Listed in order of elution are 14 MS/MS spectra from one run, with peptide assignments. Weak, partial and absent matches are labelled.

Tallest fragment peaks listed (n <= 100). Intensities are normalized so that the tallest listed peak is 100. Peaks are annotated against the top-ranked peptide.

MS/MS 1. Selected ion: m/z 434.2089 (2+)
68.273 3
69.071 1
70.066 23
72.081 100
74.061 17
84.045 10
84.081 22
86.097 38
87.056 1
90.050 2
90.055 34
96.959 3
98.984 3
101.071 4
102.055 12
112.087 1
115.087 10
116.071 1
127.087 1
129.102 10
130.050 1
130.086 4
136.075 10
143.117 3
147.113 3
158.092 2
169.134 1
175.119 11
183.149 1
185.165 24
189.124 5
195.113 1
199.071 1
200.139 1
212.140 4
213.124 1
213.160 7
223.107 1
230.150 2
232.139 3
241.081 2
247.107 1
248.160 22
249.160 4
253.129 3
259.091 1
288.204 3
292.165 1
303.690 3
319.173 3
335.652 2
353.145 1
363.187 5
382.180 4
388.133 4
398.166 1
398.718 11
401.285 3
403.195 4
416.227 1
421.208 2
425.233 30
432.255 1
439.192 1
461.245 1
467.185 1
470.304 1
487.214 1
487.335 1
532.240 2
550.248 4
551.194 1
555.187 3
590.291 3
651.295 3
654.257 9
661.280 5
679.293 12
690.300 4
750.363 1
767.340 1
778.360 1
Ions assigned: imm V (72.08); imm E-H2O (84.05); imm K-NH3 (84.08); y1 (90.06); imm E (102.06); imm Y (136.08); y2 (189.12); b2 (292.17); internal EEE (388.13); b3-H2O (403.20); b3 (421.21); b4-H2O (532.24); b4 (550.25); internal YEEE (551.19); a5 (651.30); b5-H2O (661.28); b5 (679.29); a6 (750.36); b6 (778.36)
Match: KYEEEVA
Confidence: very likely
Also possible: -
Modifications: none; Monoisotopic mass: 866.4022 Da; Mass error: +1.2 ppm

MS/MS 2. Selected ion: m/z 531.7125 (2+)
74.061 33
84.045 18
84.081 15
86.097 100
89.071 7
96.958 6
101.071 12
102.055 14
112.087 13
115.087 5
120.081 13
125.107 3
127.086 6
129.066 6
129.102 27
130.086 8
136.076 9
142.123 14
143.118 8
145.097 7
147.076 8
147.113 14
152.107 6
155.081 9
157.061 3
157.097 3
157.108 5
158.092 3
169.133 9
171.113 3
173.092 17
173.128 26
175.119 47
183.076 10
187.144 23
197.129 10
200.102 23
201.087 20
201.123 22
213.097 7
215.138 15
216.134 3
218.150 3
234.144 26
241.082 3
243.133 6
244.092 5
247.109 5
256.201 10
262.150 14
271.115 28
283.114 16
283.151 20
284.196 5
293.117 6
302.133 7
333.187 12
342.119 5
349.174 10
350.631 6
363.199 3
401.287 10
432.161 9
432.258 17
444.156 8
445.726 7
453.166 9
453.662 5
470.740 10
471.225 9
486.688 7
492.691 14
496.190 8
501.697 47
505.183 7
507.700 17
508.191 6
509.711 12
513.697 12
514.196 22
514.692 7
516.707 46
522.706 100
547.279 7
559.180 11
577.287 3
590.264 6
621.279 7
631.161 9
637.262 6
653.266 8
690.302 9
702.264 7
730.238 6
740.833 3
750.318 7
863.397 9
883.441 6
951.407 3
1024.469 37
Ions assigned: imm Q-NH3 (84.05); imm Q (101.07); imm R-NH3 (112.09); imm Y (136.08); y1-H2O (157.11); y1-NH3 (158.09); y1 (175.12); b2-NH3 (183.08); b2 (200.10); y2 (262.15); y3 (333.19); y6-NH3++ (342.12); y6++ (350.63); y7++ (432.16); y4 (432.26); y8++ (496.19); prec-H2O++ (522.71); y5 (547.28); b5 (631.16); b6 (730.24)
Match: AQYDDVASR with a calcium ion in place of two protons (+37.947 Da); the site is not settled
Confidence: very likely
Also possible: -

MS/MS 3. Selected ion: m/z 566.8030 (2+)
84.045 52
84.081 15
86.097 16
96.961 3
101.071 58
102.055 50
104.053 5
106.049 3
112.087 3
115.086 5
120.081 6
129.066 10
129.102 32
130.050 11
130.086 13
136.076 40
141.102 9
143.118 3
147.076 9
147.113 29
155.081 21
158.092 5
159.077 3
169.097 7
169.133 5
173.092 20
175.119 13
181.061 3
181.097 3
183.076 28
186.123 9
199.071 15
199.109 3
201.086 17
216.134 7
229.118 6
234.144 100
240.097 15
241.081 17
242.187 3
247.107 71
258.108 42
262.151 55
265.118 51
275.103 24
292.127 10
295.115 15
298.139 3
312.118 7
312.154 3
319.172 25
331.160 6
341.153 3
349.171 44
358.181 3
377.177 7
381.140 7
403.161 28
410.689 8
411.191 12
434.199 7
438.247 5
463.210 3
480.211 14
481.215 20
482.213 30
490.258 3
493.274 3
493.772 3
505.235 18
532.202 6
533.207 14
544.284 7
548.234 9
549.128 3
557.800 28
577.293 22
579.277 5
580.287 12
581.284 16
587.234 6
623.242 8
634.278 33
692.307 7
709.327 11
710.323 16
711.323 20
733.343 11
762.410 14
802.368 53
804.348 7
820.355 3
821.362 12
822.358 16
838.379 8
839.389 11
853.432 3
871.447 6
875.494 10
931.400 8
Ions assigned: no ion series assigned
Match: no reliable match

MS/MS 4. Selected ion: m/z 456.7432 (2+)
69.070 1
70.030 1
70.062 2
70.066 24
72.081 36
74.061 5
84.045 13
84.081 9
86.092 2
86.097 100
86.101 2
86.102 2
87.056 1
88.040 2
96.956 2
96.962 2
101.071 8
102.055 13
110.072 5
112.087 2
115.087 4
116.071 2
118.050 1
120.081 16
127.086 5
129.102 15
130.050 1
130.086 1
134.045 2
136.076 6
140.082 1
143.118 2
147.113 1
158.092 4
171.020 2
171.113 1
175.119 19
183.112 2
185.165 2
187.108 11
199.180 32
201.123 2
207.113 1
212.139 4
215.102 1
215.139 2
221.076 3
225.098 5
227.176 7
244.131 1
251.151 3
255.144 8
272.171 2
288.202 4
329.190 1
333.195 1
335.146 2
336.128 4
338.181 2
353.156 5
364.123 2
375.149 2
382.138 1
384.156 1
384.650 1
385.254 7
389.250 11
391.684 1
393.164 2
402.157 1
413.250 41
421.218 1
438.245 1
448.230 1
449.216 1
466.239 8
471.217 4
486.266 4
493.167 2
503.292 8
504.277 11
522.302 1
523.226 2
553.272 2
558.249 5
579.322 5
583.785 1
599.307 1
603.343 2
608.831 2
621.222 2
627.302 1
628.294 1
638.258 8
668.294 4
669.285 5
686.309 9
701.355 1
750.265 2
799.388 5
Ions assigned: imm Q-NH3 (84.05); imm L/I (86.10); imm D (88.04); imm Q (101.07); imm H (110.07); y1 (134.05); a2 (199.18); y2 (221.08); b2 (227.18); y6-NH3++ (335.15); internal SHI (338.18); internal QSH (353.16); y7-NH3++ (391.68); prec-NH3++ (448.23); internal LQSH (466.24); y4 (471.22); y5 (558.25); b5 (579.32); y6-H2O (668.29); y6-NH3 (669.29); y6 (686.31); y7 (799.39)
Match: ILQSHISD
Confidence: very likely
Also possible: -
Modifications: none; Monoisotopic mass: 911.4712 Da; Mass error: +0.7 ppm

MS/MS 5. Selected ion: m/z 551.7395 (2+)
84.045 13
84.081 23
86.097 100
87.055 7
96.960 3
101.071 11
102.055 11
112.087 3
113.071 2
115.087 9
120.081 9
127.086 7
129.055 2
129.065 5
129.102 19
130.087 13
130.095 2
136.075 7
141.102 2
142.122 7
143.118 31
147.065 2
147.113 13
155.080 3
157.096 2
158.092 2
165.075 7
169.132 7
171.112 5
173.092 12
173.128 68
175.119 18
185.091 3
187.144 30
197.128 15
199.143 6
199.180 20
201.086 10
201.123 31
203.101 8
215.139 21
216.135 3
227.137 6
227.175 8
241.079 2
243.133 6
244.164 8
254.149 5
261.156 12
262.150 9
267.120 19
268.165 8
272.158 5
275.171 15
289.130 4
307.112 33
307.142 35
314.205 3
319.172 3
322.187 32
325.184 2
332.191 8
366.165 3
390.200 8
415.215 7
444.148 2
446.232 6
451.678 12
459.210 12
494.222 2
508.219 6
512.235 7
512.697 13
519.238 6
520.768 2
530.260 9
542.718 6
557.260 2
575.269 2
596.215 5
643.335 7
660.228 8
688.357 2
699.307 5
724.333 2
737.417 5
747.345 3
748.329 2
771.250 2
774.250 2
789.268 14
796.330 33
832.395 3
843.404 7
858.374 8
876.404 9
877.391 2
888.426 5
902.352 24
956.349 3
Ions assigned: imm E-H2O (84.05); imm K-NH3 (84.08); imm L/I (86.10); imm E (102.06); y1-H2O (129.10); y1-NH3 (130.09); y1 (147.11); a2 (173.13); b2 (201.12); y2-H2O (289.13); y2 (307.14); b3 (314.21); y3 (444.15); y7++ (451.68); internal LESE (459.21); y8++ (508.22); y5 (660.23); y6-H2O (771.25); y6 (789.27); b7 (796.33); y7 (902.35); b8 (956.35)
Match: SLLESEDC[+57.0215]K with a sodium ion in place of a proton (+21.982 Da) (unlocalised)
Confidence: very likely
Also possible: -

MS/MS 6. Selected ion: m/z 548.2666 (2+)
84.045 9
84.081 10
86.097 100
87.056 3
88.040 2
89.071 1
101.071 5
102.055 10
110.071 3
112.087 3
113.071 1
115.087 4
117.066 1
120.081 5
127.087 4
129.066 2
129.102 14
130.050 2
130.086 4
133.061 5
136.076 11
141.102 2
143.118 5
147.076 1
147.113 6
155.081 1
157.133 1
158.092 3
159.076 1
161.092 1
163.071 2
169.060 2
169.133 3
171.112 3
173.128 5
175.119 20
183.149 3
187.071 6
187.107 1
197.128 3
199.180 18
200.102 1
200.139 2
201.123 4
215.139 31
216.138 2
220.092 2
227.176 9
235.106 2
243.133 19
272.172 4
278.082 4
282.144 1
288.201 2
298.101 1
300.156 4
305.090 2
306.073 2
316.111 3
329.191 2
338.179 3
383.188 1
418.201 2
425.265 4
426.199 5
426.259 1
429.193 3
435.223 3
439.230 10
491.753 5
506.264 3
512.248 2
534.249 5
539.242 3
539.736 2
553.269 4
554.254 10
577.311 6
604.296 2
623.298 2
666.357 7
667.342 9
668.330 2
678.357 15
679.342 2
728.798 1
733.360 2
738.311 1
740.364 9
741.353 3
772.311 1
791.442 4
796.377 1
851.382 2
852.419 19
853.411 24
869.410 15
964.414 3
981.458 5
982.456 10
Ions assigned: imm E-H2O (84.05); imm L/I (86.10); imm E (102.06); imm R-NH3 (112.09); imm Y (136.08); y1-NH3 (158.09); internal EG-CO (159.08); internal EG-H2O (169.06); y1 (175.12); internal EG (187.07); a2 (215.14); b2 (243.13); b3-H2O (282.14); b3 (300.16); y2 (338.18); y7-H2O++ (418.20); b4 (429.19); y3 (439.23); y4 (554.25); y5 (667.34); y6 (796.38); y7 (853.41); y8 (982.46)
Match: LEGEIN[+0.9840]TYR
Confidence: very likely
Also possible: -
Modifications: deamidation on N6; Monoisotopic mass: 1094.5244 Da; Mass error: -5.3 ppm

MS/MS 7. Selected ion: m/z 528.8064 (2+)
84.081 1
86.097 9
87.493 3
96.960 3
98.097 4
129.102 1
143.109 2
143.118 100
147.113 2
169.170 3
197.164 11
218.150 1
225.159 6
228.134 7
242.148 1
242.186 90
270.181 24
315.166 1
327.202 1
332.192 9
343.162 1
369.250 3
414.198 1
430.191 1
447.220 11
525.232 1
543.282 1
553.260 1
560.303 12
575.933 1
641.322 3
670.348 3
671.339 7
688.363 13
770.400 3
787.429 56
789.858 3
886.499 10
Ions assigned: imm K-NH3 (84.08); imm L/I (86.10); y1-H2O (129.10); a1 (143.12); y1 (147.11); y2 (218.15); internal VQ (228.13); internal QI (242.15); a2 (242.19); b2 (270.18); y3-NH3 (315.17); internal VVQ (327.20); y3 (332.19); internal IDN (343.16); b3 (369.25); internal IDNA (414.20); y4-NH3 (430.19); y4 (447.22); y5-NH3 (543.28); y5 (560.30); y6-H2O (670.35); y6-NH3 (671.34); y6 (688.36); y7-NH3 (770.40); y7 (787.43); y8 (886.50)
Match: [+57.0215]-LVVQIDNAK
Confidence: very likely
Also possible: -
Modifications: carbamidomethylation on the N-terminus; Monoisotopic mass: 1055.5975 Da; Mass error: +0.7 ppm

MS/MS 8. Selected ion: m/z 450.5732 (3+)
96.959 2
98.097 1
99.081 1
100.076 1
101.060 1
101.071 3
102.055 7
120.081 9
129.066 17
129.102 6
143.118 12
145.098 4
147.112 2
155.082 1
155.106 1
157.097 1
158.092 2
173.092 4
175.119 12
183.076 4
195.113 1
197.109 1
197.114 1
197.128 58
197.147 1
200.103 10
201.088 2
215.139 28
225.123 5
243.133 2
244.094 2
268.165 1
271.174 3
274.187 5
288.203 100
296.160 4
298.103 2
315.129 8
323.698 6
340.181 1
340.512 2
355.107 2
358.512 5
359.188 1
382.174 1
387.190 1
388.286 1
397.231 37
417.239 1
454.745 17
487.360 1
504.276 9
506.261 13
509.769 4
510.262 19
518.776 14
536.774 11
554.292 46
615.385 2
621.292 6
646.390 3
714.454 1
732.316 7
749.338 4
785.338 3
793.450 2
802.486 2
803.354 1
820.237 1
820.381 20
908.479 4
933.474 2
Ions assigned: no ion series assigned
Match: unidentified

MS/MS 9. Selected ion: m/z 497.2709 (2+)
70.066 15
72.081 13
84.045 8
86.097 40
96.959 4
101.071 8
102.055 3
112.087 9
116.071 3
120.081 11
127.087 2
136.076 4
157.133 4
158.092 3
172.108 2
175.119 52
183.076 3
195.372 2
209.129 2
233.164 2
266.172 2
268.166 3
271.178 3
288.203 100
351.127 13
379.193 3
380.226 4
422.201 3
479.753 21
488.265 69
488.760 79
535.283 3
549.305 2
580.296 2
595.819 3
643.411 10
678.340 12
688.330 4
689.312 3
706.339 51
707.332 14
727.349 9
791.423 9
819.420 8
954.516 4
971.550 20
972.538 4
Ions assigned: no ion series assigned
Match: not identified

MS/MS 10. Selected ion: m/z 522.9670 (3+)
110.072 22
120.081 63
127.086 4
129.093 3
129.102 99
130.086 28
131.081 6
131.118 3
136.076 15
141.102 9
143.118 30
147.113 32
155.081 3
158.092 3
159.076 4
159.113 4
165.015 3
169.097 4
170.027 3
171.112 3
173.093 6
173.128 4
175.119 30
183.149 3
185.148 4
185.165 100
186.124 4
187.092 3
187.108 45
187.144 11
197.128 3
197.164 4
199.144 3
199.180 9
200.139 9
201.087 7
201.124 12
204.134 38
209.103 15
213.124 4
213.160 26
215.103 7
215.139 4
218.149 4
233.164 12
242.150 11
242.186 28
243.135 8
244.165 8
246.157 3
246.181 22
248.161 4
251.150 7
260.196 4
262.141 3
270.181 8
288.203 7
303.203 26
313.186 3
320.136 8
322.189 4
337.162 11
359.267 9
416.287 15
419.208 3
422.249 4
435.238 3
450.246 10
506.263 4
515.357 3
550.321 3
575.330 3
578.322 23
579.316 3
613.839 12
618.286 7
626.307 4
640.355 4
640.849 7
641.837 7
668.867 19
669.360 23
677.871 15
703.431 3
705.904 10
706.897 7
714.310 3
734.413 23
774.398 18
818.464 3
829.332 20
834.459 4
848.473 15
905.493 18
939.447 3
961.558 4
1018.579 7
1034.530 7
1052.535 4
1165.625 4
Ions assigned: no ion series assigned
Match: no confident match

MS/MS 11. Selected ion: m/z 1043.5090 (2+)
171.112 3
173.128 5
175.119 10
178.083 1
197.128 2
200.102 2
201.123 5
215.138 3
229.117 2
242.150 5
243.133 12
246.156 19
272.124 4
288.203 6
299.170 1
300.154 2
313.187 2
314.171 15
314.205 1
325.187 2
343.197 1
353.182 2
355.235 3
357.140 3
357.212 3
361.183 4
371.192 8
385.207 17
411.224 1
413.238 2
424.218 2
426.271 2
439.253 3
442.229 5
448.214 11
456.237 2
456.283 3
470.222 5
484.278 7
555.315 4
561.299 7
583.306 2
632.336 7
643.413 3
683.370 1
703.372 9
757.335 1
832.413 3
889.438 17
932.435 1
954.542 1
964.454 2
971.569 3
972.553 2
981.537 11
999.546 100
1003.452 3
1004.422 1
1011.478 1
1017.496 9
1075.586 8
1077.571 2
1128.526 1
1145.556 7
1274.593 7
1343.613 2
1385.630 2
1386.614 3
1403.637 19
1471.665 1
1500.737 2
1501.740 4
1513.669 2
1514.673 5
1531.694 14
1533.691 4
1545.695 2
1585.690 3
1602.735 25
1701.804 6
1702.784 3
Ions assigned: internal AV (171.11); internal LS-CO (173.13); y1 (175.12); internal LS (201.12); a2 (215.14); internal AAV (242.15); b2 (243.13); y2 (246.16); internal EAA (272.12); internal AAVA (313.19); b3 (314.17); internal AALS (343.20); a4 (357.21); y3 (361.18); internal EAAV (371.19); b4 (385.21); y4 (448.21); a5 (456.28); b5 (484.28); b6 (555.32); y5 (561.30); y6 (632.34); y7 (703.37); y8 (832.41); y9 (889.44); y10 (1017.50); y11-NH3 (1128.53); y11 (1145.56); y12 (1274.59); y14-NH3 (1514.67); y14 (1531.69); y15 (1602.74); y16 (1701.80)
Match: LEAAVAE[+57.0215]AEQQGEAALSDAR
Confidence: toss-up
Also possible: LEAAVAEAE[+57.0215]QQGEAALSDAR [long shot]

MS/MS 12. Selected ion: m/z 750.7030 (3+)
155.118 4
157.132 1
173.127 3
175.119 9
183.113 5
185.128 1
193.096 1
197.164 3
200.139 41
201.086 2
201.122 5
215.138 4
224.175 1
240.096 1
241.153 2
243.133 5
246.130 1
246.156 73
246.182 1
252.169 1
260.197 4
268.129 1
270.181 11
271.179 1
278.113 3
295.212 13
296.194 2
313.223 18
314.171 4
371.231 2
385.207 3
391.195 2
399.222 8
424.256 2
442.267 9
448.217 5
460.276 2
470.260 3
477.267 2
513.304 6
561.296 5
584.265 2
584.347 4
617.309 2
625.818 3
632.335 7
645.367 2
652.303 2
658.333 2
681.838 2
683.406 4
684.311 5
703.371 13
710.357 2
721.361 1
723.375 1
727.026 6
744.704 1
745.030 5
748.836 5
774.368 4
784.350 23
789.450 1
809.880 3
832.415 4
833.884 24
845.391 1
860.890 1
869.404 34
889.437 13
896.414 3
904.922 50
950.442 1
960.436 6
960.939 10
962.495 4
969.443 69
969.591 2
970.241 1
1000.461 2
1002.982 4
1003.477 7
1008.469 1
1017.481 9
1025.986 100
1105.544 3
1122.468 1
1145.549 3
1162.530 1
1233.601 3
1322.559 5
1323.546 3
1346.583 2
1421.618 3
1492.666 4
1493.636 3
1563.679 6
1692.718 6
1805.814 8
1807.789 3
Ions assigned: internal AL-CO (157.13); internal LS-CO (173.13); y1 (175.12); b2-NH3 (183.11); internal AL (185.13); b2 (200.14); internal EA (201.09); internal LS (201.12); internal LE-CO (215.14); internal LE (243.13); y2 (246.16); b3-H2O (295.21); b3-NH3 (296.19); b3 (313.22); internal LEA (314.17); internal KLE (371.23); internal LEAA (385.21); b4-H2O (424.26); b4 (442.27); y4 (448.22); b5 (513.30); y5 (561.30); b6 (584.35); b12++ (617.31); y6 (632.34); b7 (683.41); y13++ (684.31); y7 (703.37); y21+++ (727.03); prec-H2O+++ (744.70); prec-NH3+++ (745.03); y14++ (748.84); b15++ (774.37); y15++ (784.35); b16++ (809.88); y8 (832.42); y16++ (833.88); y17-NH3++ (860.89); y17++ (869.40); y9 (889.44); y18-NH3++ (896.41); y18++ (904.92); y19-H2O++ (960.44); y19-NH3++ (960.94); y19++ (969.44); y10-NH3 (1000.46); b20++ (1002.98); b20++ iso1 (1003.48); y10 (1017.48); y20++ (1025.99); b11 (1105.54); y11 (1145.55); b12 (1233.60)
Match: AKLEAAVAEAEQQGEAALSDAR plus a sodium ion in place of a proton (+21.982 Da), site not determined
Confidence: very likely
Also possible: -

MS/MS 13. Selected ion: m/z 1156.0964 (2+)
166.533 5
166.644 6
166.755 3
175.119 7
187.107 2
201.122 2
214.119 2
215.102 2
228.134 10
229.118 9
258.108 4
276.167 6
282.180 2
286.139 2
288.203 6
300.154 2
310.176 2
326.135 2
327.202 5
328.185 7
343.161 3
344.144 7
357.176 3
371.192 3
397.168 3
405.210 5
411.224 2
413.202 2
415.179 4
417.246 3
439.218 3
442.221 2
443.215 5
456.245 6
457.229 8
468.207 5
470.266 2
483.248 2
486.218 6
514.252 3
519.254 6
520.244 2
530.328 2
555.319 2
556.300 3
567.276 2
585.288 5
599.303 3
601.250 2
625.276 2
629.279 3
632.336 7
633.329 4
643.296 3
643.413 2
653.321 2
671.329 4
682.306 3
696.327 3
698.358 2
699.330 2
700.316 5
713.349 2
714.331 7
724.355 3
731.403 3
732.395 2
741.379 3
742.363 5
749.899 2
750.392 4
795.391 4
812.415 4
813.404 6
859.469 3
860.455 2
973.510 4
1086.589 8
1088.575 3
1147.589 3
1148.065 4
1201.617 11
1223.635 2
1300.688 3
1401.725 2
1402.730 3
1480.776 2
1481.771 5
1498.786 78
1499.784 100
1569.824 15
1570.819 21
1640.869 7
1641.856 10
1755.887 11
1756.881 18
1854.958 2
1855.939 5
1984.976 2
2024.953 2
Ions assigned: y1 (175.12); internal N[+0.9840]V-CO (187.11); a2 (201.12); internal N[+0.9840]V (215.10); internal LN (228.13); b2 (229.12); internal DAA (258.11); y2 (276.17); internal VDA (286.14); b3-H2O (310.18); internal N[+0.9840]VE-H2O (326.14); internal VLN (327.20); b3 (328.19); internal DLN (343.16); internal N[+0.9840]VE (344.14); internal LNE (357.18); y3 (405.21); internal PTVD (413.20); internal EVDA (415.18); b4-H2O (439.22); internal N[+0.9840]VEV (443.22); internal VLNE (456.25); b4 (457.23); y4 (519.25); b5 (556.30); y5 (632.34); b6-H2O (653.32); b6 (671.33); b7-H2O (724.36); y6 (731.40); y13-NH3++ (741.38); b7 (742.36); y13++ (749.90); b8-H2O (795.39); y15-NH3++ (812.42); b8 (813.40); y7 (859.47); y8 (973.51); y9 (1086.59); prec-NH3++ (1147.59); y10 (1201.62); y11 (1300.69); y12 (1401.73); y12 iso1 (1402.73); y13-H2O (1480.78); y13-NH3 (1481.77); y13 (1498.79); y13 iso1 (1499.78); y14 (1569.82); y14 iso1 (1570.82); y15 (1640.87); y16 (1755.89); y16 iso1 (1756.88); y17 (1854.96)
Match: LN[+0.9840]VEVDAAPTVDLNQVLNETR
Confidence: likely
Also possible: -

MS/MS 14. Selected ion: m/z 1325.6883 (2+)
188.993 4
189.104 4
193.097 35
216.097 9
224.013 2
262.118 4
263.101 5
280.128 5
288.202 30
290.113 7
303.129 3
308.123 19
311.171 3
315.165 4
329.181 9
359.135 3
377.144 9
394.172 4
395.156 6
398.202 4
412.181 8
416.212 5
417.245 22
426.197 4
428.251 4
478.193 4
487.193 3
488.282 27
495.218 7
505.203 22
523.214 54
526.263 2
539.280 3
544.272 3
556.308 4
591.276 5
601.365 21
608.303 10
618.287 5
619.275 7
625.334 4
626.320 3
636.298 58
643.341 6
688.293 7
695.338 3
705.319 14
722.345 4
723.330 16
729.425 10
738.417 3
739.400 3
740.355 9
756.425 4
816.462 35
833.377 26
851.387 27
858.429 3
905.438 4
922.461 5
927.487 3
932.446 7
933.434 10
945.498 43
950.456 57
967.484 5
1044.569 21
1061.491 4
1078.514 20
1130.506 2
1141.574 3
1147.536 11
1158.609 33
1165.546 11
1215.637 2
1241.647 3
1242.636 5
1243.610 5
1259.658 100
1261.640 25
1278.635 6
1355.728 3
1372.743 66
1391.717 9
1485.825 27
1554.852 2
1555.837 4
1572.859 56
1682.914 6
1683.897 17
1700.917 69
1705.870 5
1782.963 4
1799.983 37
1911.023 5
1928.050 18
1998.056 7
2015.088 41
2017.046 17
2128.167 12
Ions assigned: a1 (193.10); internal SQ (216.10); a2 (280.13); y2 (288.20); b2-H2O (290.11); internal SSQ (303.13); b2 (308.12); internal SQL-H2O (311.17); internal SQV (315.17); internal SQL (329.18); b3-H2O (377.14); b3 (395.16); internal SSQL (416.21); y3 (417.25); internal LSQV (428.25); y4 (488.28); a4 (495.22); b4-H2O (505.20); b4 (523.21); y5 (601.37); a5 (608.30); b5-H2O (618.29); b5-NH3 (619.28); b5 (636.30); a6 (695.34); b6-H2O (705.32); b6 (723.33); y6 (729.43); y7 (816.46); b7-H2O (833.38); b7 (851.39); a8 (922.46); y8-H2O (927.49); b8-H2O (932.45); b8-NH3 (933.43); y8 (945.50); b8 (950.46); y9 (1044.57); b9-NH3 (1061.49); b9 (1078.51); y10-NH3 (1141.57); b10-H2O (1147.54); y10 (1158.61); b10 (1165.55); y22++ (1215.64); y11-H2O (1241.65); y11-NH3 (1242.64); y11 (1259.66); b11 (1278.64); y12 (1372.74); b12 (1391.72); y13 (1485.83); y14-H2O (1554.85); y14-NH3 (1555.84); y14 (1572.86); y15-H2O (1682.91); y15-NH3 (1683.90); y15 (1700.92); b15 (1705.87); y16-NH3 (1782.96); y16 (1799.98); y17-NH3 (1911.02); y17 (1928.05); y18-NH3 (1998.06); y18 (2015.09); y19 (2128.17)
Match: [+57.0215]-YSSQLSQVQSLITNVESQLAEIR
Confidence: very likely
Also possible: -
Modifications: carbamidomethylation on the N-terminus; Monoisotopic mass: 2649.3610 Da; Mass error: +0.4 ppm

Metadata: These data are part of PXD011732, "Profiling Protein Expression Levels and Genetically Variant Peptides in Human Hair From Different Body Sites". In terms of species, the sample is from Homo sapiens. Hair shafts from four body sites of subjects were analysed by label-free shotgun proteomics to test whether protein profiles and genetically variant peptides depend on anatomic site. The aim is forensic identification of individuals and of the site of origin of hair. The peptides result from digestion with trypsin. The peptide ions were fragmented by HCD; the mass spectrometer was Q Exactive.